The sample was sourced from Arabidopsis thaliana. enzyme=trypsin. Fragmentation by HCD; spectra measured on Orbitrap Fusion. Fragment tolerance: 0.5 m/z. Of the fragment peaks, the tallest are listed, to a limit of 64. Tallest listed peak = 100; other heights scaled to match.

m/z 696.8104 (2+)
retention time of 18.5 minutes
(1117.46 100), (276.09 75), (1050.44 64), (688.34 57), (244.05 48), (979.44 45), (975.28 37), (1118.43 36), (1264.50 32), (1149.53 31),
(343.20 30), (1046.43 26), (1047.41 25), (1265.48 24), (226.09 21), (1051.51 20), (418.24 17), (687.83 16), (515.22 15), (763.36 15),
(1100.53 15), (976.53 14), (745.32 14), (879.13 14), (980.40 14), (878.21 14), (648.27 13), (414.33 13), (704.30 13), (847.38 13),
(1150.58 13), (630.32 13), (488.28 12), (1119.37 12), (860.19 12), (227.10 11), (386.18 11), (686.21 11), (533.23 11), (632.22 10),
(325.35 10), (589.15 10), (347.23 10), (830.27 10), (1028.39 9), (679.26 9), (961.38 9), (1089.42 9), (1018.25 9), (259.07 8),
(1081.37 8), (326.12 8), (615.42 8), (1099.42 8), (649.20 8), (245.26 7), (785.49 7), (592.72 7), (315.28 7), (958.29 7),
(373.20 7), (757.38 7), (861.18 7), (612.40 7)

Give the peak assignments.
276.09 is y2 +KE; 347.23 is y3 +A; 418.24 is y4 +A; 533.23 is y5 +D; 648.27 is y6 +D; 763.36 is y7 +D; 878.21 is y8 +D; 979.44 is y9 +T; 1050.44 is y10 +A; 1149.53 is y11 +V; 1264.50 is y12 +D; 244.05 is b2 +KD; 343.20 is b3 +V; 414.33 is b4 +A; 630.32 is b6 +TD; 745.32 is b7 +D; 975.28 is b9 +DD; 488.28 is b9^2+; 1046.43 is b10 +A; 1117.46 is b11 +A; 961.38 is y9-18; 226.09 is b2-18; 612.40 is b6-18; 958.29 is b9-17; 1028.39 is b10-18; 1099.42 is b11-18; 1100.53 is b11-17; 315.28 is a3; 386.18 is a4; 515.22 is b5 or y5-18; 687.83 is parent-18^2+; 649.20 is y6 13C; 980.40 is y9 13C; 1051.51 is y10 13C; 1118.43 is b11 13C; 1150.58 is y11 13C; 1265.48 is y12 13C

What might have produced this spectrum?
KDVATDDDDAAKE
Confidence in the match: almost certain
Could also be: none

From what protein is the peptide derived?
Membrane steroid-binding protein 2 (MSBP2, Q9M2Z4), residues 221 to 233; number of other genes with the same peptide: 3.

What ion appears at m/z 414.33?
At m/z 414.33 the ion is b4, which denotes the first 4 residues (KDVA), charge 1+.

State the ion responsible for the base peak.
That peak, m/z 1117.46, is b11: the first 11 residues (KDVATDDDDAA), charge 1+.

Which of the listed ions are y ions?
y2, y3, y4, y5, y6, y7, y8, y9, y10, y11 and y12.